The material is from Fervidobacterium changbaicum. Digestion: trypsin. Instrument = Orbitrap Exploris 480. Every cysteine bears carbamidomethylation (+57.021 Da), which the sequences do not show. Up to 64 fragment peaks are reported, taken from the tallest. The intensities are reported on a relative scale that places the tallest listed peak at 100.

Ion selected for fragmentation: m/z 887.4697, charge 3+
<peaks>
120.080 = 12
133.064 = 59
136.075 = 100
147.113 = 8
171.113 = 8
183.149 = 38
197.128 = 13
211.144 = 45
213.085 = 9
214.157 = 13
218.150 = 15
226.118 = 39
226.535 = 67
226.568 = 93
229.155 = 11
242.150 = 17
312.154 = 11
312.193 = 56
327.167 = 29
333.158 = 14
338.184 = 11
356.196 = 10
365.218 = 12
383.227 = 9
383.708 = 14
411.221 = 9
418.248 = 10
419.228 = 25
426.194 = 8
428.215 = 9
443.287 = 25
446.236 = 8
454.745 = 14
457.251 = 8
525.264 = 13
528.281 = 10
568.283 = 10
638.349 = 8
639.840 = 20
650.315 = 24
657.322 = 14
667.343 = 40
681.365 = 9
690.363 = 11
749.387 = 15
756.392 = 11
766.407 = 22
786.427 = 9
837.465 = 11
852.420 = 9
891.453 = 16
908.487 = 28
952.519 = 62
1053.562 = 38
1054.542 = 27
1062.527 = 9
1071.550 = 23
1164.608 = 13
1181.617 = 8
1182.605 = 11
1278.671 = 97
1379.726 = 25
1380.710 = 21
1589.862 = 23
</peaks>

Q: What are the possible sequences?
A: QINPDVVAAYPITPQTPVVEYFAK
Probability correct: 0.99

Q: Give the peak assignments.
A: 147.113 -> y1+, 218.150 -> y2+, 365.218 -> y3+, 528.281 -> y4+, 657.322 -> y5+, 756.392 -> y6+, 952.519 -> y8+, 1053.562 -> y9+, 1181.617 -> y10+, 1278.671 -> y11+, 639.840 -> y11++, 1379.726 -> y12+, 690.363 -> y12++, 1589.862 -> y14+, 242.150 -> b2+, 356.196 -> b3+, 667.343 -> b6+, 766.407 -> b7+, 908.487 -> b9+, 1071.550 -> b10+, 419.228 -> y7-H2O++, 1164.608 -> y10-NH3+, 681.365 -> y12-H2O++, 786.427 -> y14-H2O++, 338.184 -> b3-H2O+, 650.315 -> b6-NH3+, 749.387 -> b7-NH3+, 891.453 -> b9-NH3+, 214.157 -> a2+, 171.113 -> VA internal, 183.149 -> PI-CO internal, 197.128 -> PV internal, 211.144 -> PI internal, 213.085 -> PD internal, 226.118 -> PQ internal, 312.154 -> PDV internal, 312.193 -> PIT internal, 327.167 -> TPQ internal, 411.221 -> PDVV internal, 428.215 -> TPQT internal, 638.349 -> PITPQT internal, 120.080 -> imm F, 136.075 -> imm Y